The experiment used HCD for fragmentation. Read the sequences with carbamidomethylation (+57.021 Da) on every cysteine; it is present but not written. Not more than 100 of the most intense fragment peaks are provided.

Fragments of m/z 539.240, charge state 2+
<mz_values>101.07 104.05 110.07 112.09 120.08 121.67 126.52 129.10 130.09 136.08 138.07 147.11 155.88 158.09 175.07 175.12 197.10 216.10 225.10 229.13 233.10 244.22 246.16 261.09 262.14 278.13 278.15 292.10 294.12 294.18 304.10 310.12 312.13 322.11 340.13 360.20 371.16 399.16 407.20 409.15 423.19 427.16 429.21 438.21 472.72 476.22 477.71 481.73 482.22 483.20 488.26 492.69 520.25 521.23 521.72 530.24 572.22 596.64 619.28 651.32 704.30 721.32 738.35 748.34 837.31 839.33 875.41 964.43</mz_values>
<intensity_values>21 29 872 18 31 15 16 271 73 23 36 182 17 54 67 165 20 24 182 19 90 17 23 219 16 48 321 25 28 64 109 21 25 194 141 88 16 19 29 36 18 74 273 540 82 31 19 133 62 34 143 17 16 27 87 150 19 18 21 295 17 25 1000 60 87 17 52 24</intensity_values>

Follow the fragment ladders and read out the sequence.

For precursor m/z 539.240 and charge 2+: neutral mass 1076.465 Da.

y ladder from the C-terminus, baseline water + proton = 19.018:
y1 175.12: +156.10 = R
y2 246.16: +71.04 = A
y3 360.20: +114.04 = N
y4 488.26: +128.06 = Q
y5 651.32: +163.06 = Y
y6 738.35: +87.03 = S
y7 875.41: +137.06 = H
End of the y ladder to MH+: 202.06 = possibly A + M, or D + S

Take a proton (1.007) as the start and read the b series from the N-terminus:
b? 340.13: +339.12 = residues left unassigned
b? 427.16: +87.03 = S

So far the sequence reads <gap 202.06>HSYQNAR, with masses in place of the unread parts.

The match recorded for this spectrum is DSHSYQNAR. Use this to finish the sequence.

202.06 = DS (calculated 202.059)
Total: 1076.464 Da calculated, 1076.465 Da from the precursor.

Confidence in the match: 0.99
Matched peaks: Q immonium (101.07); H immonium (110.07); R-NH3 immonium (112.09); Y immonium (136.08); y(1)-NH3 (158.09); a(2) (175.07); y(1) (175.12); internal SH-CO (197.10); internal SH (225.10); y(2)-NH3 (229.13); y(2) (246.16); a(3) (312.13); b(3)-H2O (322.11); b(3) (340.13); y(3) (360.20); a(4) (399.16); b(4)-H2O (409.15); b(4) (427.16); y(7)-H2O 2+ (429.21); y(7) 2+ (438.21); y(8)-H2O 2+ (472.72); y(8) 2+ (481.73); y(4) (488.26); prec-H2O 2+ (530.24); b(5)-H2O (572.22); y(5) (651.32); y(6)-NH3 (721.32); y(6) (738.35); y(7) (875.41)